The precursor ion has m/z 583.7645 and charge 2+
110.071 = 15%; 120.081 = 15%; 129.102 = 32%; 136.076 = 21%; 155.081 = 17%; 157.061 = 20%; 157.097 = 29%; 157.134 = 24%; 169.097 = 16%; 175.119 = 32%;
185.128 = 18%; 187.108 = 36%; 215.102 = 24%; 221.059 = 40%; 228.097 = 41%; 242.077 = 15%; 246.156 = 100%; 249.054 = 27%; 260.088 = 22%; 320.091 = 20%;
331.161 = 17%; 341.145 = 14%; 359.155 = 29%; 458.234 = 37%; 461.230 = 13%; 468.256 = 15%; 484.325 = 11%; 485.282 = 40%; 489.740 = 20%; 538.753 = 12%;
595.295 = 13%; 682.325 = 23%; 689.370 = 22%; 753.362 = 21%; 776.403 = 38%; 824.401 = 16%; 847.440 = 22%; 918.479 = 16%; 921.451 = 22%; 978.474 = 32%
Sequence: no reliable match
Observed mass: 1165.514 Da

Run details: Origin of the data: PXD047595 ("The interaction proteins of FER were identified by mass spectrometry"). Biological source: Arabidopsis thaliana. Recorded for this sample: genotype: FER-GFP transgenic; treatment: FER-GFP pull-down. Digestion: trypsin. Instrument = Q Exactive Plus; fragmentation = HCD.